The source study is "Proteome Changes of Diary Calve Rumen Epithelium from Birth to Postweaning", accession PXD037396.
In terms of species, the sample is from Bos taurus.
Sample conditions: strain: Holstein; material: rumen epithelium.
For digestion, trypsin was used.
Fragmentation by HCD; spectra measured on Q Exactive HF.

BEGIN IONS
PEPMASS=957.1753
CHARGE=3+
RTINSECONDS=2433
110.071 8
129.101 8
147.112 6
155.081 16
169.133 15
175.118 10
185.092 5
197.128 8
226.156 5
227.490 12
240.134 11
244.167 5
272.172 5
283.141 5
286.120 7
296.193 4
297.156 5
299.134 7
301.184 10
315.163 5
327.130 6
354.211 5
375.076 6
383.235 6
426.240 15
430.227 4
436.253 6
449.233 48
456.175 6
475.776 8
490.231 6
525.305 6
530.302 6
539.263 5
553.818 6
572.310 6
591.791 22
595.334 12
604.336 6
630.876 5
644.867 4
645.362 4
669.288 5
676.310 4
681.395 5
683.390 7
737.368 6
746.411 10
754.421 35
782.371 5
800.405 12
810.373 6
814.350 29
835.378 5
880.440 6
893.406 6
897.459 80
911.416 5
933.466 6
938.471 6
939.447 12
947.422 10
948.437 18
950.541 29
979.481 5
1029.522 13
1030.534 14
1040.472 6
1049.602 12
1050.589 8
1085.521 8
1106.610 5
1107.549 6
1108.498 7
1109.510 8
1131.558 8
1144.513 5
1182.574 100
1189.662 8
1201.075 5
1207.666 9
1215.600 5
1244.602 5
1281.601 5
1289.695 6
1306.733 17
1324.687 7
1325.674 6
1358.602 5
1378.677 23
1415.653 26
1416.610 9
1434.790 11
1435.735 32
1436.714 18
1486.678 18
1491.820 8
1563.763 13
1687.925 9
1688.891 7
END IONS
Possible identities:
1. KAVQGGAAAPVVGTVQGPVPGMPPMTQAPR (secure, 99%)
Mods: none
Molecular formula: C125H209N37O36S2
Monoisotopic mass: 2868.5102 Da
Mass error: -2.1 ppm
Intensity explained: 59%
Bond coverage: 17 of 29
From protein: U1 small nuclear ribonucleoprotein A (SNRPA, Q2KIR1)
Organism: Bos taurus
Measured neutral mass: 2868.504 Da
Marked peaks:
y11: 1182.574
y8: 897.459
y8^2: 449.233
b9: 754.421
y14: 1435.735
b11: 950.541
y13: 1378.677
y11^2: 591.791
b15: 1306.733
internal GP: 155.081
internal PV-28: 169.133
b10^2: 426.240
y15: 1563.763
b14-18^2: 595.334
b12: 1049.602
y7: 800.405
b16: 1434.790
internal AAP: 240.134
y1: 175.118
b17^2: 746.411
b19: 1687.925
b14: 1207.666
b11^2: 475.776
b17: 1491.820
internal PV: 197.128
y10: 1085.521
b14-18: 1189.662
b8: 683.390
internal PGM: 286.120
b12^2: 525.305
b13^2: 553.818
b14^2: 604.336
y5: 572.310
y8-17: 880.440
y2: 272.172
internal QAP: 297.156
internal QGP: 283.141
b13: 1106.610
internal PVV: 296.193
b15-17^2: 645.362
b15-18^2: 644.867